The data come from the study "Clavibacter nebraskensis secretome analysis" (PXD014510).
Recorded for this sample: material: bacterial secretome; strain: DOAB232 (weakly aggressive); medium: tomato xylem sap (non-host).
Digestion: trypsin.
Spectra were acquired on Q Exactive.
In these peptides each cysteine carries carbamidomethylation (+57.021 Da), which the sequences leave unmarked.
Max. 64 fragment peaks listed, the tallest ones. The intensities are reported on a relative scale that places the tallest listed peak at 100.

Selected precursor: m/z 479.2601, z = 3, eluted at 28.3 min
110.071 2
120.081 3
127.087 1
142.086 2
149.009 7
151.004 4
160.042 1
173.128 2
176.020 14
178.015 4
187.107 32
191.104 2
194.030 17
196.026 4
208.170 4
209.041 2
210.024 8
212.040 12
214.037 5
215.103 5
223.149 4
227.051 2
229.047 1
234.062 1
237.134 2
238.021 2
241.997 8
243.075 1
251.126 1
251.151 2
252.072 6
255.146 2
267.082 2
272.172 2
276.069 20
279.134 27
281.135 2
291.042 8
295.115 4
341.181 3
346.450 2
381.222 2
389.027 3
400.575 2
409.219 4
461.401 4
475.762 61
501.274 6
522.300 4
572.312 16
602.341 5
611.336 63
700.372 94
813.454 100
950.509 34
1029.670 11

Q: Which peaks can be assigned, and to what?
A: 813.454 -> y(7) | 700.372 -> y(6) | 611.336 -> y(11)++ | 475.762 -> y(8)++ | 950.509 -> y(8) | 187.107 -> a(2) | 572.312 -> y(5) | 501.274 -> y(4) | 602.341 -> y(11)-H2O++ | 215.103 -> b(2) | 409.219 -> int(ATVH) | 110.071 -> immonium H | 255.146 -> y(2)-NH3 | 237.134 -> int(VH) | 251.151 -> int(HL) | 272.172 -> y(2)

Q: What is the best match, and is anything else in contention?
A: DVATVHLQATQPR
How sure: almost certain

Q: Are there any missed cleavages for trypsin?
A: None.

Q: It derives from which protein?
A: Secreted serine peptidase, peptidase family S8A (sbtC, A0AAI8ZK15), residues 1105 to 1117.